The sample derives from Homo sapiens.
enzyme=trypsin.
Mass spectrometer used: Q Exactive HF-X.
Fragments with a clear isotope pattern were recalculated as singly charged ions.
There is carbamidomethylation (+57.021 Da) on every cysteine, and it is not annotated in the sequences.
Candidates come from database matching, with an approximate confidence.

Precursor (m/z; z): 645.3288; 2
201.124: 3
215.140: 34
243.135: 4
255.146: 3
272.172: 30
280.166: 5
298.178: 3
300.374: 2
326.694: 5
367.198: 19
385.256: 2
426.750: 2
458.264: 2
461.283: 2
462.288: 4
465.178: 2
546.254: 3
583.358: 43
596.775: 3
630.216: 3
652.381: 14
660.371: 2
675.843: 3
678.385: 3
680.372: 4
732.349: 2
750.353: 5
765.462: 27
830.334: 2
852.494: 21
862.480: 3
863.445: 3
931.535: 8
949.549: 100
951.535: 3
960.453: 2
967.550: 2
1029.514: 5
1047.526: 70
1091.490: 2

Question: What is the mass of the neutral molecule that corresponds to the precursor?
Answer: 1288.643 Da, i.e. (m/z − 1.00728) × 2.

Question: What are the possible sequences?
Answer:
1. EIPSLS(+79.97)PTIPR	0.99

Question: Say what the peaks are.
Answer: 272.172 y2 | 385.256 y3 | 583.358 y5 | 750.353 y6 | 863.445 y7 | 1047.526 y9 | 243.135 b2 | 255.146 y2-NH3 | 652.381 y6-H3PO4 | 732.349 y6-H2O | 326.694 y6-H3PO4++ | 765.462 y7-H3PO4 | 852.494 y8-H3PO4 | 426.750 y8-H3PO4++ | 949.549 y9-H3PO4 | 1029.514 y9-H2O | 215.140 a2 | 201.124 int. SL | 280.166 int. IPS-H2O | 298.178 int. IPS | 465.178 int. PSLS(+79.97)

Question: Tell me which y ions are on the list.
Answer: y2, y3, y5, y6, y7 and y9.

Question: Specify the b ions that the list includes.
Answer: b2.